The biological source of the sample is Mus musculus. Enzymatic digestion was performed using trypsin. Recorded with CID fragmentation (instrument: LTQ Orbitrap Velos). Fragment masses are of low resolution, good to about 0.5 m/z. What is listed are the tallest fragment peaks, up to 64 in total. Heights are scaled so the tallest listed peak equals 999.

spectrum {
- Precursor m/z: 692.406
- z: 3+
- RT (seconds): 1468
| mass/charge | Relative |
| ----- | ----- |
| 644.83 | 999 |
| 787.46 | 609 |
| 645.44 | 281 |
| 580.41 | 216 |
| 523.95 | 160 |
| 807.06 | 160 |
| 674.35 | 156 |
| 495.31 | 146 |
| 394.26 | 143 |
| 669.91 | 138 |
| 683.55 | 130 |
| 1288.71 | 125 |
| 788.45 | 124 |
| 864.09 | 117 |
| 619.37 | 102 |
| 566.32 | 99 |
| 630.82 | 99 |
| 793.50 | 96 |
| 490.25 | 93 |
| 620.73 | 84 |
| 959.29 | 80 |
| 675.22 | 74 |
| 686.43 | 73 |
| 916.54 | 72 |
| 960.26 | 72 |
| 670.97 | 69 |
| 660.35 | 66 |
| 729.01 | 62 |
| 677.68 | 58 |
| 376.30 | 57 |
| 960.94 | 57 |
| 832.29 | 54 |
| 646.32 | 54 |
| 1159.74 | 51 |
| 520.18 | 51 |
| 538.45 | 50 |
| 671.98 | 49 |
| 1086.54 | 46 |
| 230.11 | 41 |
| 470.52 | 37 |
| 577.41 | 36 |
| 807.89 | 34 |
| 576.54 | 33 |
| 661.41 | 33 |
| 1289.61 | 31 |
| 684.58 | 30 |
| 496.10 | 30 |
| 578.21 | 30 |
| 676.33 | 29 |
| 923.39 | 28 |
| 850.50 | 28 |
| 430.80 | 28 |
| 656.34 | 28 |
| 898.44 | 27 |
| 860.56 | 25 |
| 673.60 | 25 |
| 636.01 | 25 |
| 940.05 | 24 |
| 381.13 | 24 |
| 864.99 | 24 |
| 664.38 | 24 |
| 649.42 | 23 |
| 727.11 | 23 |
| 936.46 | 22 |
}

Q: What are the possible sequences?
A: [TMT6plex]-K[TMT6plex]SSVEGLEPAENK[TMT6plex]
Estimated confidence: firm
Lower-ranked matches: none found

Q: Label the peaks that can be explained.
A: 376.30 -> y1, 490.25 -> y2, 619.37 -> y3, 787.46 -> y5, 394.26 -> y5²⁺, 916.54 -> y6, 1086.54 -> y8, 674.35 -> b2, 860.56 -> b4, 430.80 -> b4²⁺, 495.31 -> b5²⁺, 523.95 -> b6²⁺, 1159.74 -> b7, 580.41 -> b7²⁺, 1288.71 -> b8, 644.83 -> b8²⁺, 729.01 -> b10²⁺, 793.50 -> b11²⁺, 850.50 -> b12²⁺, 898.44 -> y6-H2O, 656.34 -> b2-H2O, 675.22 -> b2+i, 788.45 -> y5+i, 1289.61 -> b8+i

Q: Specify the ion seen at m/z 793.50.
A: The m/z 793.50 peak is b11²⁺, meaning the first 11 residues (KSSVEGLEPAE), charge 2+.